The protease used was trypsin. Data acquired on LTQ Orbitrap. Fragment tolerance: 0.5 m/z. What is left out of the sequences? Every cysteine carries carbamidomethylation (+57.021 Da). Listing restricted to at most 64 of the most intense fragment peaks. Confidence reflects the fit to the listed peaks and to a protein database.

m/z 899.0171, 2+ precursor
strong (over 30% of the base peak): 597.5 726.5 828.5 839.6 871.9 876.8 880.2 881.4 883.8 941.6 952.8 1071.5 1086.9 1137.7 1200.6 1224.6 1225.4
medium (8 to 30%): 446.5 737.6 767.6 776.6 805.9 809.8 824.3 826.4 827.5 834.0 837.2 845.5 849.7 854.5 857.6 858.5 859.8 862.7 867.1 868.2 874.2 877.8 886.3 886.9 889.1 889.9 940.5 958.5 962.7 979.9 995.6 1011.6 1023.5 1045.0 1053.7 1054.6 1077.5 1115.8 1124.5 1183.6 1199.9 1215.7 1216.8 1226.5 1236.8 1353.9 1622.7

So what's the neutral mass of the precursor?
1796.020 Da. Working: subtract the proton mass 1.00728 from the m/z, then multiply by 2.

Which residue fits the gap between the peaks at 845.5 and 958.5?
The gap comes to 113.0. The residue that fits is leucine or isoleucine (L/I), residue mass 113.1.

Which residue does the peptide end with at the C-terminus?
Arginine, i.e. R.

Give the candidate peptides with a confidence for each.
QAFDVVNAILEPVLLR, probability 99%

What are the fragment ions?
y5 (597.5), y6 (726.5), y7 (839.6), b8 (845.5), b9-H2O (940.5), y8 (952.8), b9 (958.5), y9 (1023.5), y10 (1137.7), b11-NH3 (1183.6), b11 (1200.6), y11 (1236.8)

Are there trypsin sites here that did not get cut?
Zero.

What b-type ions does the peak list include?
b8, b9 and b11.

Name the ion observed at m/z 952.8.
m/z: 952.8 | Ion: y8 | Description: the last 8 residues (ILEPVLLR), charge 1+

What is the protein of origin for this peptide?
DNA repair protein RAD5 (RAD5, P32849), residues 753 to 768.